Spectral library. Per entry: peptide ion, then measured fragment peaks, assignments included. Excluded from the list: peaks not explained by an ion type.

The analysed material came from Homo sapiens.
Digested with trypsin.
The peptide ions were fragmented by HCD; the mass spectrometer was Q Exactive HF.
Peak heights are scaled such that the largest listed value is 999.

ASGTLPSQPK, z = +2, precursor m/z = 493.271
129.103 / 263 "y1-H2O"
130.087 / 79 "y1-NH3"
131.082 / 217 "a2"
141.066 / 102 "b2-H2O"
147.113 / 122 "y1"
159.077 / 234 "b2"
198.088 / 125 "b3-H2O"
226.155 / 206 "y2-H2O"
228.098 / 183 "int(SGT-H2O)"
244.166 / 518 "y2"
246.108 / 101 "int(SGT)"
278.658 / 81 "y5++"
295.141 / 396 "int(PSQ-H2O)"
299.135 / 163 "b4-H2O"
313.151 / 291 "int(PSQ)"
354.214 / 104 "y3-H2O"
355.197 / 189 "y3-NH3"
459.258 / 115 "y4"
538.298 / 76 "y5-H2O"
556.309 / 999 "y5"
669.394 / 118 "y6"
827.464 / 80 "y8"
Posterior probability: 0.99

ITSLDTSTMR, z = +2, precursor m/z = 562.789
158.092 / 250 "y1-NH3"
175.119 / 999 "y1"
187.144 / 407 "a2"
197.129 / 240 "b2-H2O"
215.139 / 243 "b2"
284.161 / 190 "b3-H2O"
595.287 / 664 "y5"
710.312 / 430 "y6"
823.398 / 158 "y7"
910.430 / 544 "y8"
1011.479 / 232 "y9"
Posterior probability: 0.99

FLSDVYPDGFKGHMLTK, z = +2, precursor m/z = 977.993
120.081 / 801 "Imm-F"
129.102 / 235 "y1-H2O"
136.076 / 355 "Imm-Y"
147.113 / 147 "y1"
195.088 / 129 "int(GH)"
203.067 / 142 "int(SD)"
233.165 / 999 "a2"
248.161 / 207 "y2"
261.160 / 652 "b2"
298.139 / 126 "int(LSD-H2O)"
302.135 / 560 "int(SDV)"
316.150 / 210 "int(LSD)"
326.128 / 264 "int(GHM)"
348.191 / 138 "b3"
361.244 / 156 "y3"
445.208 / 161 "b4-H2O"
463.219 / 442 "b4"
492.289 / 140 "y4"
534.293 / 233 "a5"
545.273 / 133 "int(PDGFK)"
562.289 / 141 "b5"
615.819 / 161 "y11++"
629.347 / 141 "y5"
686.365 / 333 "y6"
814.465 / 144 "y7"
1018.551 / 350 "y9"
1230.631 / 703 "y11"
1393.694 / 175 "y12"
Posterior probability: 0.99